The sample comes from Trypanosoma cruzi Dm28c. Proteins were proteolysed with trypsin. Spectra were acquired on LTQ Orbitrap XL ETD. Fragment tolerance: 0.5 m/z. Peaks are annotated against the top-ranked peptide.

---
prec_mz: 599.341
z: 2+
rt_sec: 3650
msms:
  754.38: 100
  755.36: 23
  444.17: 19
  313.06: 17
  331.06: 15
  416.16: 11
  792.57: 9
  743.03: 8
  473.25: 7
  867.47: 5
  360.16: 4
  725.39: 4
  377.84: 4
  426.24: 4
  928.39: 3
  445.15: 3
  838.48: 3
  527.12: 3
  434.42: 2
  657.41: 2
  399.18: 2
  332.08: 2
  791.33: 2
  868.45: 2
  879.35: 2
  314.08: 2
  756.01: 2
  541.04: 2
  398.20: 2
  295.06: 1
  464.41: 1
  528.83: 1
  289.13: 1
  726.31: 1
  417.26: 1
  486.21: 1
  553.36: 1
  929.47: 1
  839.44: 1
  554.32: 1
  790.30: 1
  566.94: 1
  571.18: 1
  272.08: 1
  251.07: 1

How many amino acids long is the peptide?
The peptide has 11 residues.

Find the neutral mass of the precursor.
The expression (m/z − 1.00728) × 2 evaluates to 1196.667 Da.

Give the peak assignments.
b3-H2O+ 313.06
b3+ 331.06
y3+ 360.16
y7++ 377.84
a4+ 416.16
b4-H2O+ 426.24
y8++ 434.42
b4+ 444.17
b4+ M+1 445.15
y4+ 473.25
y6+ 657.41
b7+ 725.39
b7+ M+1 726.31
y7+ 754.38
y7+ M+1 755.36
b8+ 838.48
b8+ M+1 839.44
y8+ 867.47
y8+ M+1 868.45

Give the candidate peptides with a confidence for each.
1) GSWLPALINAR, 0.99

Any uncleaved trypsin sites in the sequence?
Zero missed sites.